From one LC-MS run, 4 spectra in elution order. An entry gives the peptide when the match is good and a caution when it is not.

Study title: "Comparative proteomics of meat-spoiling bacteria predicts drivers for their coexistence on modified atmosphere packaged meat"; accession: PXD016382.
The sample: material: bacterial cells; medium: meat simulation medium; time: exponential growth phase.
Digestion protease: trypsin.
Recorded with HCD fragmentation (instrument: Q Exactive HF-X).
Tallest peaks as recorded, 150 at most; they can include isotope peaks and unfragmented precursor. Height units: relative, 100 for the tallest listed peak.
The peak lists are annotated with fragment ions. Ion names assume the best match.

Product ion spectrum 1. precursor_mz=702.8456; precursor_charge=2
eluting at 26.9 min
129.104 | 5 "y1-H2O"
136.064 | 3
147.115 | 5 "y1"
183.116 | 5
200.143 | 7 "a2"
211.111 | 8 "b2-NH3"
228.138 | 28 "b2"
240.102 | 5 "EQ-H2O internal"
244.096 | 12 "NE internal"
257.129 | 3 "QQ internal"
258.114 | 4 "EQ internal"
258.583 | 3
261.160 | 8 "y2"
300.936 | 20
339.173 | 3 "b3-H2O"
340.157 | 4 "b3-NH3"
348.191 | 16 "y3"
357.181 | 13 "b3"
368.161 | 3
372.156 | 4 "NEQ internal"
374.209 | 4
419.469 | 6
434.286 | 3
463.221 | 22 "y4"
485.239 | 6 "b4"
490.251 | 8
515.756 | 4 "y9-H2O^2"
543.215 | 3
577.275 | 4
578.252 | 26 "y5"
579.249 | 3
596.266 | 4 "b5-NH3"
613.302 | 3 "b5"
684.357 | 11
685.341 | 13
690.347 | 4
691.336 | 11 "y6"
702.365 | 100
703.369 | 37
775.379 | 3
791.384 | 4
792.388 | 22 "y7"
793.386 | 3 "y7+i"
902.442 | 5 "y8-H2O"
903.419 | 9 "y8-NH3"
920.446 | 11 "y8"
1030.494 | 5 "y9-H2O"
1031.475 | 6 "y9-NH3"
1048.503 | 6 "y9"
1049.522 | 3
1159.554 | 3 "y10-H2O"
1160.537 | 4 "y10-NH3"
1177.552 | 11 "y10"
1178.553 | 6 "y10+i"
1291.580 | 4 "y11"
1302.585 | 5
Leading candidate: INEQQTIDN[+0.9840]SNK - confident, 98%
Backbone bonds with an ion: 11 of 11

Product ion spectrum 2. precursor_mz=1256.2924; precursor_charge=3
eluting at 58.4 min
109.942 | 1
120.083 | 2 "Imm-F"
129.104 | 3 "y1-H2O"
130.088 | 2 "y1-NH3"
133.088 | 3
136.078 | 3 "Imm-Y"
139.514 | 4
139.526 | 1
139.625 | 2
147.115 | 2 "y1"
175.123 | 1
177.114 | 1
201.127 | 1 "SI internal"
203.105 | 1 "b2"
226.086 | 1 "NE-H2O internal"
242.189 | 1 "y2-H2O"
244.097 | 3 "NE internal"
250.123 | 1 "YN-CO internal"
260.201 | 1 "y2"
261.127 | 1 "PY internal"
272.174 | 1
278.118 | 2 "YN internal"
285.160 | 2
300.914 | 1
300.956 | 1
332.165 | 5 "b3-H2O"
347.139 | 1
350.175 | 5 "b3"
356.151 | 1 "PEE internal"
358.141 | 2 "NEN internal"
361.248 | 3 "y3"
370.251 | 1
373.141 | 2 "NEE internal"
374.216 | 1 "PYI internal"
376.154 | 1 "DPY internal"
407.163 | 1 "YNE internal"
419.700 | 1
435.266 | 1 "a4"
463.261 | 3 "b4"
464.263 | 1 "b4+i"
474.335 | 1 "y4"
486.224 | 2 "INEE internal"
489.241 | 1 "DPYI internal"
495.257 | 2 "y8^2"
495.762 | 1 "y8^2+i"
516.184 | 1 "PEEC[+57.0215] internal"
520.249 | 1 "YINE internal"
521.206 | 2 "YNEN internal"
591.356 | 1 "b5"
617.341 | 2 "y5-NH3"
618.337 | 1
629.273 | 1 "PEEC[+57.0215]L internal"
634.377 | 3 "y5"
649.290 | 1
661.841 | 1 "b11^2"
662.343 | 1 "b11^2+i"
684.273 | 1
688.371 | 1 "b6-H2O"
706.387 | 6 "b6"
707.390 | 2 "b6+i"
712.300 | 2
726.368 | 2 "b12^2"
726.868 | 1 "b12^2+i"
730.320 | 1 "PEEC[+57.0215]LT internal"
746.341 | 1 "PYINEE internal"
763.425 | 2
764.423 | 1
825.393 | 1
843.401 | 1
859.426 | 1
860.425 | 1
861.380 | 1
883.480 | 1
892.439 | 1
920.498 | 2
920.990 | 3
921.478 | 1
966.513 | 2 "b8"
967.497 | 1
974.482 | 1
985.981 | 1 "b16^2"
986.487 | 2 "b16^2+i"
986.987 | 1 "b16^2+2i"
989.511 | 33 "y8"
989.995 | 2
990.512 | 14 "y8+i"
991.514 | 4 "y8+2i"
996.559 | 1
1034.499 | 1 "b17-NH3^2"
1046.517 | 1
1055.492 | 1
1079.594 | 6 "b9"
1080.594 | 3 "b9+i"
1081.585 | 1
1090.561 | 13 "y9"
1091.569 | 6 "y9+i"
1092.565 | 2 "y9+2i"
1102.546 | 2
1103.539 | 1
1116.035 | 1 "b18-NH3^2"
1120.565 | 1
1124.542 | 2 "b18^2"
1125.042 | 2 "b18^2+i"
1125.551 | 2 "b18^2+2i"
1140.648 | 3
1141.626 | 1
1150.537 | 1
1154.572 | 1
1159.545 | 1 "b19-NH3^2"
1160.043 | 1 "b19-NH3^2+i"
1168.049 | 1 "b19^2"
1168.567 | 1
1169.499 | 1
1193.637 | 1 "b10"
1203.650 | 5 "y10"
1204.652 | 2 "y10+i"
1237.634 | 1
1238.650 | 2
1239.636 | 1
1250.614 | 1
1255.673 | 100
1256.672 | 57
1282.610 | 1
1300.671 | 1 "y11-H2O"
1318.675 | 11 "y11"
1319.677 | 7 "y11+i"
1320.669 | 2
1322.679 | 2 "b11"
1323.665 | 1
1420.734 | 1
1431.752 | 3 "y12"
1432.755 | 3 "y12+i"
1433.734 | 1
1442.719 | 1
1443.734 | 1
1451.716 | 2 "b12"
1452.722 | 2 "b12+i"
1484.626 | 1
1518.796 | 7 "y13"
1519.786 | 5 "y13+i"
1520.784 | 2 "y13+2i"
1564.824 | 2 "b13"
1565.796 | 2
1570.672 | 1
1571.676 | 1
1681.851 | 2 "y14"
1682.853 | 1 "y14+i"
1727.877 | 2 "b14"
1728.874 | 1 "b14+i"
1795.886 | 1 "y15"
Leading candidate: TTFIKDPYINEELYNENYSIDLTPEEC[+57.0215]LTIK at M+1 - confident, 98%
Backbone bonds with an ion: 25 of 30
From protein: Uncharacterized protein (CNY62_09890, A0A291KI06)

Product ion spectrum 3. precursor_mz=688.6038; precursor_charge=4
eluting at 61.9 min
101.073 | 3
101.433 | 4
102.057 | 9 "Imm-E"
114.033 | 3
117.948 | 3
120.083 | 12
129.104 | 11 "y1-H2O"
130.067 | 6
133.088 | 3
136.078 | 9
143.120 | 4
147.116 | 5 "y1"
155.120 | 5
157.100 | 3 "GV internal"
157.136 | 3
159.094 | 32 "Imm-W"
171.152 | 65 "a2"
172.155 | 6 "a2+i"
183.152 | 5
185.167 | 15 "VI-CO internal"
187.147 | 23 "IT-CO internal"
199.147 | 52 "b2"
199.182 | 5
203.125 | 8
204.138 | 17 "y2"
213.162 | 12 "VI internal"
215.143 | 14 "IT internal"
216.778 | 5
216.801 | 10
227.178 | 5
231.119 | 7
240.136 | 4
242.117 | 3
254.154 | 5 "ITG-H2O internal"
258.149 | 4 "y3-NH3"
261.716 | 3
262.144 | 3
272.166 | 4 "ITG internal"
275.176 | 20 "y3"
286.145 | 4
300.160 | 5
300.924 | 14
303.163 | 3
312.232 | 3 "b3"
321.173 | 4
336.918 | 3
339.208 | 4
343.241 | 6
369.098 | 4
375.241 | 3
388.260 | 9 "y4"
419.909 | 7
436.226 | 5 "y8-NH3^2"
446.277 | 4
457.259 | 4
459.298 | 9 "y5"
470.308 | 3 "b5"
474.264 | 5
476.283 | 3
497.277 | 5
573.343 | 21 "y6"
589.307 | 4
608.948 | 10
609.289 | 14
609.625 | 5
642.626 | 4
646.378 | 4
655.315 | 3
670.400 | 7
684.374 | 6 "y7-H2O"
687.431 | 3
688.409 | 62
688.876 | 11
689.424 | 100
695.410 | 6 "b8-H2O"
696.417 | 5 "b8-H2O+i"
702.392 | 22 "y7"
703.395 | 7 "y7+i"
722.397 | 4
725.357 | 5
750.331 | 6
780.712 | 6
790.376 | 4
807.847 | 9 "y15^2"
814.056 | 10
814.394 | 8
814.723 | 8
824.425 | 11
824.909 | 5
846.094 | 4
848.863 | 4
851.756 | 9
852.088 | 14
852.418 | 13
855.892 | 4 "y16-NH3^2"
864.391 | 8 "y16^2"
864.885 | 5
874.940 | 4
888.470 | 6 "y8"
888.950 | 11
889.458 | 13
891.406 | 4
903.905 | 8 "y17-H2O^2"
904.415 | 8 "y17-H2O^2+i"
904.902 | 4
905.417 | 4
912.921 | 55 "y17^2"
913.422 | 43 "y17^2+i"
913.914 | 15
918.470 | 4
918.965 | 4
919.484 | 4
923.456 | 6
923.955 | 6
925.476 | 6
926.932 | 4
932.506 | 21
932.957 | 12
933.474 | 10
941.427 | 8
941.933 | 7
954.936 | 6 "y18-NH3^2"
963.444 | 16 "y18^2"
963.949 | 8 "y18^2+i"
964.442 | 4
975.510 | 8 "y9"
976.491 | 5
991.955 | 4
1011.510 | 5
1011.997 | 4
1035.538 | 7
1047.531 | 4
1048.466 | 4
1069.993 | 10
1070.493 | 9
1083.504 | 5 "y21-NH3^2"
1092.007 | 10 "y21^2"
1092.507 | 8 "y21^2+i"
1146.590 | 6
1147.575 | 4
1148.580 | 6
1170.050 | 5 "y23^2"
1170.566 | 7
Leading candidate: VVITGVGSITPLGNTAEESWENALAGK with a calcium ion in place of two protons (+37.947 Da) (unlocalised) - probable, 90%
From protein: 3-oxoacyl-[acyl-carrier-protein] synthase 2 (fabF, A0A1D2KUI8)

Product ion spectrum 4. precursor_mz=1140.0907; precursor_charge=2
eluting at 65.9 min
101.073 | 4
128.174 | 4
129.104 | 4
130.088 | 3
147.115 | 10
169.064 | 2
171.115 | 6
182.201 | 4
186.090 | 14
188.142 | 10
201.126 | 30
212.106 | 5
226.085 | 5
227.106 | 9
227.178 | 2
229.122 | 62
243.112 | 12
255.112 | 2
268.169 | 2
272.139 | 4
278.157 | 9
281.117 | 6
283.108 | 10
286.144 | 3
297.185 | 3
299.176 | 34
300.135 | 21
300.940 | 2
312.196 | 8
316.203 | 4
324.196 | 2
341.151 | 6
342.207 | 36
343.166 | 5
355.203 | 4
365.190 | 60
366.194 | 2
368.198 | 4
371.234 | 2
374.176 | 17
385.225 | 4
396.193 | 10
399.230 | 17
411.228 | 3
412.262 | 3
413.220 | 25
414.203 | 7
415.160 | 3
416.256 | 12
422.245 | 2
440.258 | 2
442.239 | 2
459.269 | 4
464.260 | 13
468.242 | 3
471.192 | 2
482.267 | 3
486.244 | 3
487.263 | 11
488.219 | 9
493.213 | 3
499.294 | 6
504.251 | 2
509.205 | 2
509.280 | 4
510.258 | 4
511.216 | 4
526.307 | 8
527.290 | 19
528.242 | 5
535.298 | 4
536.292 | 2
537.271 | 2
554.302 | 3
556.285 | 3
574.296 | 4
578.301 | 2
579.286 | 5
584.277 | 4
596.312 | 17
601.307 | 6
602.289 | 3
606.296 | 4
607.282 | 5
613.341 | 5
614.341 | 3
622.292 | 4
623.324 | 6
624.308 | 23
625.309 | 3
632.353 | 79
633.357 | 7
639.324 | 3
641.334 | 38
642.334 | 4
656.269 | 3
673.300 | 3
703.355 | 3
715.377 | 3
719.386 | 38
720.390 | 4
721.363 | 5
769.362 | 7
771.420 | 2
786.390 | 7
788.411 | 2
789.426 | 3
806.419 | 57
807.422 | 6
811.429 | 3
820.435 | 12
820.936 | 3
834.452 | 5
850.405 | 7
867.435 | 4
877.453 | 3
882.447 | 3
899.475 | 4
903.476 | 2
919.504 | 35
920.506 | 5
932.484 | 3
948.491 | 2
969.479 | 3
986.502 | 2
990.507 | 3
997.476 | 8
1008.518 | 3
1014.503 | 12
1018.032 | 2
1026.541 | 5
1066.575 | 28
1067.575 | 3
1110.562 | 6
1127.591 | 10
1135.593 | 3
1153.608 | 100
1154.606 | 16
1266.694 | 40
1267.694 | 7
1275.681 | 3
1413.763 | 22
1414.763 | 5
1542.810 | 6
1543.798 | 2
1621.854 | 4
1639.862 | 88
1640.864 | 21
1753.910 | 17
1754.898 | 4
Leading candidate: unassigned